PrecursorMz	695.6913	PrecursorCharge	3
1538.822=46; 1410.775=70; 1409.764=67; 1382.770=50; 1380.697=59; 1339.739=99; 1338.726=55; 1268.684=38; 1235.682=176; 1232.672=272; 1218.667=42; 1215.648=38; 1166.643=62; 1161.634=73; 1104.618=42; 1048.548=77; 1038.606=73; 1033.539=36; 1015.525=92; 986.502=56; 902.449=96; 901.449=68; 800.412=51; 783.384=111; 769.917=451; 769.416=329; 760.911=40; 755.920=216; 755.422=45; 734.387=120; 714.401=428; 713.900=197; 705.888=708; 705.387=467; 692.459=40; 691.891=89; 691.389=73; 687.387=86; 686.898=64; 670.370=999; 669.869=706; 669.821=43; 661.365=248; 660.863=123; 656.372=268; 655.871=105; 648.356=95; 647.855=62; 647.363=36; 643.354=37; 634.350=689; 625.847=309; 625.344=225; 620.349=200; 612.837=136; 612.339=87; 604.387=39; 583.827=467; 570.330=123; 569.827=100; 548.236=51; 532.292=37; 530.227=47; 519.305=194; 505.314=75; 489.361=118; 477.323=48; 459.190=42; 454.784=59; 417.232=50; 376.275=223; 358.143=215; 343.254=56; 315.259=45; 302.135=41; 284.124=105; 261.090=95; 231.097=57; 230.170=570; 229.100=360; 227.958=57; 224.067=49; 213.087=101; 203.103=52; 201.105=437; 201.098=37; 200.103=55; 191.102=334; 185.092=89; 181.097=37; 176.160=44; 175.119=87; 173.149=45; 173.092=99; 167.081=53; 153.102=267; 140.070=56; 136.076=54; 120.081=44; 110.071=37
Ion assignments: {"136.076": "Y immonium", "173.092": "y2-18", "191.102": "y2", "230.170": "tag ion", "302.135": "y3-18", "358.143": "internal PME", "454.784": "b4^2", "459.190": "internal PMET", "519.305": "b5^2", "530.227": "y5-18", "548.236": "y5", "583.827": "b6^2", "625.344": "b7-18^2", "625.847": "b7-18^2 isotope", "634.350": "b7^2", "660.863": "b8-18^2", "669.869": "b8^2", "670.370": "b8^2 isotope", "705.387": "b9^2", "705.888": "b9^2 isotope", "769.416": "b10^2", "769.917": "b10^2 isotope", "1166.643": "b6", "1338.726": "b8", "1409.764": "b9", "1410.775": "b9 isotope"}
Assignment: [TMT6plex]-GK[TMT6plex]YTEETAAQPMETA (confidence 99%)
Molecular formula: C84[13C]8H147N19[15N]2O31S | Error: +0.9 ppm | Matched intensity: 50% | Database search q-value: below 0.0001 | Protein's organism: Drosophila melanogaster | Precursor neutral mass: 2084.052 Da | Residues whose order the peaks leave open: G1-T4, P11-E13, T14-A15

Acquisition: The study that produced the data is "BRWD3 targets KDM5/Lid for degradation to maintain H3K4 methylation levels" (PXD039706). Taxon: Drosophila melanogaster. The study asks how the Cul4-DDB1 substrate receptor BRWD3 controls H3K4 methylation in Drosophila. Anti-HA immunoprecipitates from embryos expressing BRWD3-HA and from Oregon-R control embryos (three biological replicates each) were TMT-labelled, pooled and analysed together to find BRWD3 interactors. The sample: material: embryos; time: 18-24 h after egg laying; extract: anti-HA immunoprecipitation; mixed conditions: BRWD3-HA IP and Oregon-R control IP, 3 replicates each. The proteins were cleaved with trypsin. Note that the data were acquired on Orbitrap Fusion with HCD fragmentation.